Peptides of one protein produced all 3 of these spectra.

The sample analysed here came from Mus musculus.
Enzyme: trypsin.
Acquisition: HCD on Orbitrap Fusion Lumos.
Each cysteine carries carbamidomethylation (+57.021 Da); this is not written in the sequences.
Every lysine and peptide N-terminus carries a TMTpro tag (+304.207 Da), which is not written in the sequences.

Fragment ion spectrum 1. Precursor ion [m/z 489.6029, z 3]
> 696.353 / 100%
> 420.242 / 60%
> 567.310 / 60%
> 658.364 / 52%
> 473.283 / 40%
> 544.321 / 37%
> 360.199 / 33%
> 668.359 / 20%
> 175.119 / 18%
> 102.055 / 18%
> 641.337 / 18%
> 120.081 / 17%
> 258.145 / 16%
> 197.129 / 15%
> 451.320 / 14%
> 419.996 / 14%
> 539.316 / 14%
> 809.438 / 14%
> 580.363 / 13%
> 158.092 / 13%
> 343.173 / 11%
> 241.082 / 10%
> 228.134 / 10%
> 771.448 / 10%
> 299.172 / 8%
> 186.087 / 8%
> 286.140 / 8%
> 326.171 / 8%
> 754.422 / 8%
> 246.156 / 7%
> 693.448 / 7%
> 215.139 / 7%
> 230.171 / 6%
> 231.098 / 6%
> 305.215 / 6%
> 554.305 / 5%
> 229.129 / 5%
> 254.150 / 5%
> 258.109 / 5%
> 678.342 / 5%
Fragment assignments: 175.119: y1, 246.156: y2, 360.199: y3, 473.283: y4, 544.321: y5, 658.364: y6, 771.448: y7, 420.242: b1, 567.310: b2, 696.353: b3, 809.438: b4, 158.092: y1-NH3, 229.129: y2-NH3, 343.173: y3-NH3, 641.337: y6-NH3, 754.422: y7-NH3, 678.342: b3-H2O, 539.316: a2, 668.359: a3, 186.087: internal-NA, 228.134: internal-LN, 299.172: internal-LNA, 102.055: imm E, 120.081: imm F, 305.215: tag ion
Sequence: DFELNALNAR (prob. 99%)

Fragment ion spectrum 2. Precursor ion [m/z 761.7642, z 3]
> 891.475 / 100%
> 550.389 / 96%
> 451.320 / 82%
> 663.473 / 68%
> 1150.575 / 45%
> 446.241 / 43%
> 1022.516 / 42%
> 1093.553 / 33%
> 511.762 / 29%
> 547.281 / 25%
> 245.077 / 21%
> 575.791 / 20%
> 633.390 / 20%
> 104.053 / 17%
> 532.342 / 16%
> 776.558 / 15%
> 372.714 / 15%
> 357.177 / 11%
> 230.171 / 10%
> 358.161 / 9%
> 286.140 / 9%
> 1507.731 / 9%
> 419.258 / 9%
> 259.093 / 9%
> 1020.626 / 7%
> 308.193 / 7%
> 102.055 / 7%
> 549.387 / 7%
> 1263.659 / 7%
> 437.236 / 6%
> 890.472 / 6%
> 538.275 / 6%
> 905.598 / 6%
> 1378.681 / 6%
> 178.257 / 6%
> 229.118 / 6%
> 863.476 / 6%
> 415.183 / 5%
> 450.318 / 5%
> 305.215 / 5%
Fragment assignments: 451.320: y1, 550.389: y2, 663.473: y3, 776.558: y4, 905.598: y5, 1020.626: y6, 419.258: b1, 532.342: b2, 633.390: b3, 891.475: b5, 1022.516: b6, 1093.553: b7, 1150.575: b8, 1263.659: b9, 1378.681: b10, 1507.731: b11, 863.476: a5, 229.118: internal-LD, 245.077: internal-DE, 259.093: internal-EE, 286.140: internal-GLD, 357.177: internal-AGLD, 358.161: internal-LDE, 415.183: internal-GLDE, 102.055: imm E, 104.053: imm M, 305.215: tag ion
Sequence: NLTEEMAGLDEIIVK (prob. 99%)

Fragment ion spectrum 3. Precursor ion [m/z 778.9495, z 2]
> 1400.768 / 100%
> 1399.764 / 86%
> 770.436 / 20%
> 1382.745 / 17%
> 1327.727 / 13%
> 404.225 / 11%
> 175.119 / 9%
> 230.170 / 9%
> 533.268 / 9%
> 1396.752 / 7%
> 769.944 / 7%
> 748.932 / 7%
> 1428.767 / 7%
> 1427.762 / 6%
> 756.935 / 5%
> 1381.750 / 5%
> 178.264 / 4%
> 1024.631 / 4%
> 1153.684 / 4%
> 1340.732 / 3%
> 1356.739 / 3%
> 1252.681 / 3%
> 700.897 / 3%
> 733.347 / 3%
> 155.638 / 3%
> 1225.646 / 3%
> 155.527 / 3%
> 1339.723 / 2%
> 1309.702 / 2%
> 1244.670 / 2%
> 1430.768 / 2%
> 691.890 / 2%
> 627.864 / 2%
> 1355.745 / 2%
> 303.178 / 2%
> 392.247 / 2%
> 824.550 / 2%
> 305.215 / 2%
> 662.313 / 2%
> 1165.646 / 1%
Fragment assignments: 175.119: y1, 303.178: y2, 404.225: y3, 533.268: y4, 662.313: y5, 733.347: y6, 1165.646: y7, 392.247: b1, 824.550: b2, 1024.631: b4, 627.864: b6++, 691.890: b7++, 769.944: p-H2O++, 770.436: p-NH3++, 305.215: tag ion
Sequence: SKAEETQR (prob. 99%)

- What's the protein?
  Myosin-7 (Myh7, Q91Z83).